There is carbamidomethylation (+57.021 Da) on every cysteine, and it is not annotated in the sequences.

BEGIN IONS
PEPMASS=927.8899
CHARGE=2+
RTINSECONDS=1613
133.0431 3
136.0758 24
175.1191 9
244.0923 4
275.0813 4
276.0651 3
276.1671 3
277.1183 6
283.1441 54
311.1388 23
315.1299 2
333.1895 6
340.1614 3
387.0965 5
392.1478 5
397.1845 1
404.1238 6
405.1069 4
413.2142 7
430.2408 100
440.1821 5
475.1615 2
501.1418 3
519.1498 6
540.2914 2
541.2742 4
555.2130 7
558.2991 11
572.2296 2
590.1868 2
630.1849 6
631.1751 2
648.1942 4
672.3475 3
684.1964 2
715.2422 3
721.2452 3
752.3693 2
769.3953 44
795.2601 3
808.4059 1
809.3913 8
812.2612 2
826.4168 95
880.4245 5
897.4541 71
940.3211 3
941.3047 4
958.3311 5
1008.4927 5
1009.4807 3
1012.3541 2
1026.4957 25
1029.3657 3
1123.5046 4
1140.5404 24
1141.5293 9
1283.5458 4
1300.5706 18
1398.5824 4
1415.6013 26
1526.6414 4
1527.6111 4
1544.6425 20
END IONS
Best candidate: YFEDCNEAGPNQPGTR (0.99)
Mods: only the fixed ones
Elemental formula: C77H111N23O29S
Calculated monoisotopic mass: 1853.7639 Da
Backbone bonds with an ion: 14 of 15
Protein match: Probable oxidoreductase (FRAAL3850, Q0RJ22)
Position in protein: 278-293
Organism: Frankia alni
Precursor neutral mass: 1853.765 Da
Order not shown by the fragments: Y1-F2
Peaks accounted for: {"immonium C(cam)": 133.0431, "immonium Y": 136.0758, "y(1)": 175.1191, "internal NE": 244.0923, "internal CN": 275.0813, "internal DC": 276.0651, "y(2)": 276.1671, "internal FE": 277.1183, "a(2)": 283.1441, "b(2)": 311.1388, "internal NEA": 315.1299, "y(3)": 333.1895, "internal PNQ": 340.1614, "internal EDC-H2O": 387.0965, "internal FED": 392.1478, "internal GPNQ": 397.1845, "internal CNE": 404.1238, "internal EDC": 405.1069, "y(4)-NH3": 413.2142, "y(4)": 430.2408, "b(3)": 440.1821, "internal CNEA": 475.1615, "internal EDCN": 519.1498, "y(5)-H2O": 540.2914, "y(5)-NH3": 541.2742, "b(4)": 555.2130, "y(5)": 558.2991, "y(6)": 672.3475, "b(5)": 715.2422, "y(7)-NH3": 752.3693, "y(7)": 769.3953, "y(8)-H2O": 808.4059, "y(8)-NH3": 809.3913, "b(6)-NH3": 812.2612, "y(8)": 826.4168, "y(9)-NH3": 880.4245, "y(9)": 897.4541, "b(7)-H2O": 940.3211, "b(7)-NH3": 941.3047, "b(7)": 958.3311, "y(10)-H2O": 1008.4927, "y(10)": 1026.4957, "b(8)": 1029.3657, "y(11)-NH3": 1123.5046, "y(11)": 1140.5404, "y(12)-NH3": 1283.5458, "y(12)": 1300.5706, "y(13)-NH3": 1398.5824, "y(13)": 1415.6013, "y(14)-H2O": 1526.6414, "y(14)-NH3": 1527.6111, "y(14)": 1544.6425}

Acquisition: Sampled organism(s): Frankia alni ACN14a. Experimental condition: strain: ACN14a. Proteolysis was carried out with trypsin. Spectrometer: Q Exactive.